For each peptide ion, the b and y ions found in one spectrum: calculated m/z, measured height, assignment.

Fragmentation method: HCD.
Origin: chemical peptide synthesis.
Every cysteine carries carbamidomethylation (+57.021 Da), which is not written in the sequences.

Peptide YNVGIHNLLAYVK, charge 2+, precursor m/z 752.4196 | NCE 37
147.11: 58 (y1);
246.18: 37 (y2);
278.11: 100 (b2);
377.18: 8 (b3);
399.70: 1 (b7 2+);
409.24: 20 (y3);
434.20: 13 (b4);
456.24: 4 (b8 2+);
479.28: 16 (y8 2+);
480.28: 19 (y4);
535.82: 1 (y9 2+);
547.29: 3 (b5);
564.33: 6 (y10 2+);
593.37: 11 (y5);
613.87: 4 (y11 2+);
684.35: 16 (b6);
706.45: 10 (y6);
798.39: 20 (b7);
820.49: 18 (y7);
911.47: 25 (b8);
957.55: 21 (y8);
1024.56: 17 (b9);
1070.64: 1 (y9);
1095.59: 30 (b10);
1127.66: 12 (y10);
1226.73: 3 (y11);
1258.66: 6 (b11)

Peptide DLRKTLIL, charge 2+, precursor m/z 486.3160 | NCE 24
132.10: 9 (y1);
229.12: 4 (b2);
245.19: 18 (y2);
358.27: 1 (y3);
364.23: 7 (b6 2+);
372.26: 1 (y6 2+);
385.22: 2 (b3);
420.77: 100 (b7 2+);
428.80: 66 (y7 2+);
513.31: 3 (b4);
587.41: 1 (y5);
614.36: 3 (b5);
727.45: 14 (b6);
840.53: 6 (b7)

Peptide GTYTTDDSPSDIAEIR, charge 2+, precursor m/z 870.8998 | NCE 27
159.08: 4 (b2);
175.12: 11 (y1);
288.20: 17 (y2);
322.14: 8 (b3);
417.25: 12 (y3);
423.19: 19 (b4);
450.74: 3 (y8 2+);
488.28: 22 (y4);
494.26: 1 (y9 2+);
524.24: 3 (b5);
601.37: 14 (y5);
609.29: 1 (y11 2+);
639.26: 3 (b6);
659.81: 5 (y12 2+);
710.33: 7 (y13 2+);
716.39: 5 (y6);
754.29: 4 (b7);
791.87: 9 (y14 2+);
803.43: 6 (y7);
841.32: 8 (b8);
900.48: 100 (y8);
938.37: 1 (b9);
987.51: 48 (y9);
1102.54: 36 (y10);
1140.43: 1 (b11);
1217.56: 51 (y11);
1253.52: 2 (b12);
1318.61: 51 (y12);
1419.66: 21 (y13);
1453.60: 1 (b14);
1566.68: 1 (b15);
1582.72: 2 (y14)

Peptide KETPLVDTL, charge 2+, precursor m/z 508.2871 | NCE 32
132.10: 61 (y1);
233.15: 75 (y2);
258.14: 14 (b2);
285.17: 3 (b5 2+);
334.70: 3 (b6 2+);
348.18: 7 (y3);
359.19: 44 (b3);
442.74: 7 (b8 2+);
447.24: 2 (y4);
456.25: 8 (b4);
569.33: 79 (b5);
657.38: 11 (y6);
668.40: 74 (b6);
783.42: 100 (b7);
884.47: 27 (b8)

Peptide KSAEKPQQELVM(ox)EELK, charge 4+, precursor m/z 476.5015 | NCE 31
147.11: 32 (y1);
216.13: 6 (b2);
260.20: 33 (y2);
287.17: 3 (b3);
333.16: 3 (y5 2+);
342.85: 2 (b9 3+);
382.70: 7 (y6 2+);
385.21: 5 (b7 2+);
389.24: 11 (y3);
416.21: 17 (b4);
439.24: 7 (y7 2+);
449.24: 14 (b8 2+);
513.76: 87 (b9 2+);
518.28: 43 (y4);
544.31: 16 (b5);
563.29: 8 (y14 3+);
570.31: 75 (b10 2+);
592.30: 2 (y15 3+);
619.84: 21 (b11 2+);
631.82: 2 (y10 2+);
665.32: 100 (y5);
764.39: 19 (y6);
769.42: 6 (b7);
897.48: 5 (b8);
1026.52: 3 (b9);
1238.67: 2 (b11)

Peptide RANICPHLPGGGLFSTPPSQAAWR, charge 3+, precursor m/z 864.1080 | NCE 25
175.12: 18 (y1);
425.21: 57 (b7 2+);
456.74: 31 (y8 2+);
481.75: 46 (b8 2+);
615.30: 11 (b5);
615.81: 11 (b12 2+);
672.35: 31 (b13 2+);
745.89: 38 (b14 2+);
789.40: 18 (b15 2+);
814.91: 80 (y16 2+);
815.42: 77 (y7);
839.93: 39 (b16 2+);
849.41: 31 (b7);
912.47: 100 (y8);
936.98: 9 (b18 2+);
962.50: 79 (b8);
988.51: 11 (y19 2+);
1013.52: 18 (y9);
1044.53: 7 (b20 2+);
1068.53: 6 (y20 2+);
1100.55: 24 (y10);
1208.60: 9 (b23 2+);
1247.62: 19 (y11);
1628.82: 32 (y16)